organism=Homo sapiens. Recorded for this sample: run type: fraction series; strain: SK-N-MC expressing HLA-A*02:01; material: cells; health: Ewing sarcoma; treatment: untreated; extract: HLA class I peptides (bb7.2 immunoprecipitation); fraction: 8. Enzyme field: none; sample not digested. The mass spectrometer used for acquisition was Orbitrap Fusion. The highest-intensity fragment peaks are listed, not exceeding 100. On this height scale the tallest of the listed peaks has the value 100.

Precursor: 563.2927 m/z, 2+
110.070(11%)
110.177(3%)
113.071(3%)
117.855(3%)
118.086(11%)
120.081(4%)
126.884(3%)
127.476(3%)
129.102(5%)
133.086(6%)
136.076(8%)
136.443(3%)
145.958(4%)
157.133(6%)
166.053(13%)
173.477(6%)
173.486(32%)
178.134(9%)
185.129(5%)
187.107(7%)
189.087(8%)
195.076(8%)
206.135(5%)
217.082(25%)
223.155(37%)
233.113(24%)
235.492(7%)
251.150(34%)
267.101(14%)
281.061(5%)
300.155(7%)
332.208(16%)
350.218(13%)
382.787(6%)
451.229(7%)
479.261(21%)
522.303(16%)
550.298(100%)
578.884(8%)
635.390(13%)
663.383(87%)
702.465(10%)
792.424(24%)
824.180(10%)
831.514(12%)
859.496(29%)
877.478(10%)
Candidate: HIVEALETDV [0.99]
Modifications: none
Molecular formula: C49H80N12O18
Mass error: -0.4 ppm
Share of listed intensity explained: 65%
Cleavages seen: 8 of 9
Protein: Lymphokine-activated killer T-cell-originated protein kinase (PBK, Q96KB5)
Position in protein: 313-322
Organism: Homo sapiens
Observed mass: 1124.571 Da
Fragment matches:
ion	m/z
y1+	118.086
y2+	233.113
b2+	251.150
b3+	350.218
b4+	479.261
b5+	550.298
b6+	663.383
b7+	792.424
b3-H2O+	332.208
a2+	223.155
a5+	522.303
a6+	635.390
internal AL-CO	157.133
internal AL	185.129
internal TD-CO	189.087
internal TD	217.082
internal VEA	300.155
immonium H	110.070